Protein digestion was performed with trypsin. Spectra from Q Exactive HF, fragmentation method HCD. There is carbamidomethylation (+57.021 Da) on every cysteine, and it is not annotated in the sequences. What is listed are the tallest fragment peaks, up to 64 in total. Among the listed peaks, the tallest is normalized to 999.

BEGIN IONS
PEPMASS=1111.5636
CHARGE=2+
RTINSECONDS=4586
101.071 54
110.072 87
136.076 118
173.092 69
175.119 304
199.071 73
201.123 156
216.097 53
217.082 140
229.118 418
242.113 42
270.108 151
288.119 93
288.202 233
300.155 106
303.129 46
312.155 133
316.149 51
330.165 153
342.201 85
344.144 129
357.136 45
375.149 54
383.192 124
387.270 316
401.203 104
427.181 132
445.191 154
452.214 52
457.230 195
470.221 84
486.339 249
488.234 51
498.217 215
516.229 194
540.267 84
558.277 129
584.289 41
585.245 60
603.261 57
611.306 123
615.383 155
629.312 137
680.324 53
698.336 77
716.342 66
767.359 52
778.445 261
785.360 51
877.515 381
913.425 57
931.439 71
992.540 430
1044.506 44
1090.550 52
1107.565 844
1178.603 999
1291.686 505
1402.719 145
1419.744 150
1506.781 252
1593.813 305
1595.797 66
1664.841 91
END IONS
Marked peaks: 175.119 y1, 288.202 y2, 387.270 y3, 486.339 y4, 615.383 y5, 778.445 y6, 877.515 y7, 992.540 y8, 1107.565 y9, 1178.603 y10, 1291.686 y11, 1419.744 y12, 1506.781 y13, 1593.813 y14, 1664.841 y15, 229.118 b2, 342.201 b3, 457.230 b4, 558.277 b5, 629.312 b6, 716.342 b7, 931.439 b9, 1044.506 b10, 1090.550 y9-NH3, 1402.719 y12-NH3, 540.267 b5-H2O, 611.306 b6-H2O, 698.336 b7-H2O, 785.360 b8-H2O, 913.425 b9-H2O, 201.123 a2, 173.092 internal TA, 199.071 internal DT-H2O, 216.097 internal SQ, 217.082 internal DT, 270.108 internal DTA-H2O, 288.119 internal DTA, 300.155 internal LAD, 303.129 internal SSQ, 312.155 internal LDT-H2O, 330.165 internal LDT, 344.144 internal DLD, 375.149 internal DTAS, 401.203 internal LDTA, 445.191 internal DLDT, 101.071 immonium Q, 136.076 immonium Y
Suggested sequence: LDLDTASSQLADDVYEVVLR
Certainty: high, 99%
Modifications: none
Formula: C96H156N24O36
Calculated mass: 2221.1114 Da
Intensity explained: 86%
Bonds covered: 18 of 19
Observed mass: 2221.113 Da